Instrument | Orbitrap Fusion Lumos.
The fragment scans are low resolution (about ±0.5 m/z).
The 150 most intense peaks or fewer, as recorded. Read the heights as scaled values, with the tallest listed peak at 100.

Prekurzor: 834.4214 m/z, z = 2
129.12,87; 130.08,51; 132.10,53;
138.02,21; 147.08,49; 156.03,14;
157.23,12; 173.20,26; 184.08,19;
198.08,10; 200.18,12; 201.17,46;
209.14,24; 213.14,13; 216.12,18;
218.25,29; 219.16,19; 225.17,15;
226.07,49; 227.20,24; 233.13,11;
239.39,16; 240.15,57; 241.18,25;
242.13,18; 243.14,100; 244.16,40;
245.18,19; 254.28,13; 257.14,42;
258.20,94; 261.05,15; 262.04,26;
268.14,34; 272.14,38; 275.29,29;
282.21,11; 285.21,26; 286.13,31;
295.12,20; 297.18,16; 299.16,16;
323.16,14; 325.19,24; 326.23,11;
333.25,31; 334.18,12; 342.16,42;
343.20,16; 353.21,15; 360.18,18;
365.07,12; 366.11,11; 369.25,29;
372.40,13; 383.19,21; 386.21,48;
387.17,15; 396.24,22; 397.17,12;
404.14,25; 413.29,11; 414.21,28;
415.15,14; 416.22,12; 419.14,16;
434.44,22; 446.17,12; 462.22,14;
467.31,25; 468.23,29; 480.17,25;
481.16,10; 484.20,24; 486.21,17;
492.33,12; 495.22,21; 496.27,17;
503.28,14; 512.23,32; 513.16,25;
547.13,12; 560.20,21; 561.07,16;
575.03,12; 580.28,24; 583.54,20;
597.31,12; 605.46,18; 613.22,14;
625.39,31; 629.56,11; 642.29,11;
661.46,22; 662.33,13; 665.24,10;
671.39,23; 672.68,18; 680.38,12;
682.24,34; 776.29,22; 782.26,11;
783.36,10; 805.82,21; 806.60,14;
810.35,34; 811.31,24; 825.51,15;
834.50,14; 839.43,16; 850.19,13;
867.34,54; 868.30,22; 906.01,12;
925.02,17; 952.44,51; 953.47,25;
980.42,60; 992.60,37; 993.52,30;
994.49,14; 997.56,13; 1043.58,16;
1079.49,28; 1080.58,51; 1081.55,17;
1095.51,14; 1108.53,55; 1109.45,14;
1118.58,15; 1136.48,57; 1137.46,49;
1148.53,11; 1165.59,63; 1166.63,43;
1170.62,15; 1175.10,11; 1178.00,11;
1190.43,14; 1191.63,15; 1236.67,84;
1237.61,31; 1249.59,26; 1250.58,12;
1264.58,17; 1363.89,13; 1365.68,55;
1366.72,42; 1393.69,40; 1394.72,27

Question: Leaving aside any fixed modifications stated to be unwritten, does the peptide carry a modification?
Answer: Yes, it has ammonia loss on the N-terminus.

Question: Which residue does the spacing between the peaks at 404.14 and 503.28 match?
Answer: Peak-to-peak difference 99.14; matches valine (V), residue mass 99.07.

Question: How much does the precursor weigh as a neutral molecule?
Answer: Neutral mass = 2 × (m/z − 1.00728) = 1666.828 Da.

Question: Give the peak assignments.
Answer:
y1-H2O: 129.12
y1: 147.08
a2: 240.15
y2-H2O: 257.14
b2: 268.14
y2: 275.29
b3-H2O: 365.07
b3: 383.19
y3: 404.14
a4: 484.20
y4-NH3: 486.21
b4-NH3: 495.22
y4: 503.28
b4: 512.23
y5: 560.20
a5: 597.31
b5: 625.39
b6-NH3: 665.24
b6: 682.24
b7: 810.35
precursor-H2O++: 825.51
b8: 867.34
b8 M+1: 868.30
b9: 980.42
y10: 1043.58
b10: 1108.53
b10 M+1: 1109.45
b11-NH3: 1148.53
b11: 1165.59
b11 M+1: 1166.63
b12: 1264.58
b13: 1393.69
b13 M+1: 1394.72

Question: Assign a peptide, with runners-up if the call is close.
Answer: [Ammonia-loss]-QRDELGQGLQGVEQK
Confidence: 99%
Other possibilities: none found

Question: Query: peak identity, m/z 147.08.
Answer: You are looking at y1 at m/z 147.08, which corresponds to the last residue (K), charge 1+.